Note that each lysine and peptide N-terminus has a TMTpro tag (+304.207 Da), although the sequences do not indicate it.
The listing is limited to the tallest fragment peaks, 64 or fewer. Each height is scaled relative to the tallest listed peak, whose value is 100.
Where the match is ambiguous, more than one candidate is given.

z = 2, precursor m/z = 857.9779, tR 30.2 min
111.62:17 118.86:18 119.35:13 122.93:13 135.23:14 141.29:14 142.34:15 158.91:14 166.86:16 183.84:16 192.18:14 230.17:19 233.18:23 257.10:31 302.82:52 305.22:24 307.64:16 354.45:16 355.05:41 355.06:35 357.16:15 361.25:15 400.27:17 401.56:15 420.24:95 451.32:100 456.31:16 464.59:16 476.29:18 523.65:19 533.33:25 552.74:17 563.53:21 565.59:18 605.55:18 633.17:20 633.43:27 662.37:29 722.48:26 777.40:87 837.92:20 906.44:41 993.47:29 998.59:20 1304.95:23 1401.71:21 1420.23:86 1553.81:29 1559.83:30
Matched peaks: 451.32 (y1), 722.48 (y4), 420.24 (b1), 533.33 (b2), 662.37 (b3), 777.40 (b4), 906.44 (b5), 993.47 (b6), 305.22 (tag ion)
Proposed peptide: DIEDESTGLK
Posterior probability: 99%
Other possibilities: none in contention
Modifications: only the fixed ones; Formula: C61[13C]14H125N13[15N]4O27; Precursor mass error: +7.6 ppm; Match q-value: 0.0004; Order not shown by the fragments: T7-L9

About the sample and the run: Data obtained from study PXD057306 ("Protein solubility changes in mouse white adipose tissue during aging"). Species: Mus musculus. Experimental condition: run type: fraction series; material: white adipose tissue; fraction: basic pH reverse phase fraction 12. Proteolytic enzyme: trypsin. MS instrument: Q Exactive HF | fragmentation: HCD.